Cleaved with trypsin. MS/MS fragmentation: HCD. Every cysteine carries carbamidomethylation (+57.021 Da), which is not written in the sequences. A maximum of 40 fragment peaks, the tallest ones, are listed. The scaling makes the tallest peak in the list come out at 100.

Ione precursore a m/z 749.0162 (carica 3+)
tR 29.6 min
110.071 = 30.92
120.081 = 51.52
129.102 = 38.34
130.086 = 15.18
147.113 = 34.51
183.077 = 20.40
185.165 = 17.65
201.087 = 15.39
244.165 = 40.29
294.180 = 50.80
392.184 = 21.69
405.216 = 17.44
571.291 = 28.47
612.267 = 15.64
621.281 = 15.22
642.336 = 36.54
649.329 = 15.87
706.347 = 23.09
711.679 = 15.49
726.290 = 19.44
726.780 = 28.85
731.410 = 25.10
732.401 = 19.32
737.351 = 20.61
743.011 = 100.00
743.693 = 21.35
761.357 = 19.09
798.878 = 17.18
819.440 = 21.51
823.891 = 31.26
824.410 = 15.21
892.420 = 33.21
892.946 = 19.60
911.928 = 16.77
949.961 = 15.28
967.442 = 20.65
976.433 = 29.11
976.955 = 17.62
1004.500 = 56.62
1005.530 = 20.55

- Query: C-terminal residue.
  Lysine (K).

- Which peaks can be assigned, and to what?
  y1 147.113
y2 294.180
y5 649.329
y6 706.347
y7 819.440
y10 1004.500
y11^2 571.291
y15^2 823.891
y16^2 892.420
b2 201.087
b10^2 621.281
b15^2 798.878
b17^2 911.928
b18^2 976.433
y1-18 129.102
y1-17 130.086
y3-18 405.216
b2-18 183.077
b10-18^2 612.267
b14-18^2 761.357
b18-18^2 967.442
parent-18^3 743.011
imm(H) 110.071
imm(F) 120.081

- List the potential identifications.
  (ac)-ASFNHFDKDHGGALGPEEFK (confidence 99%)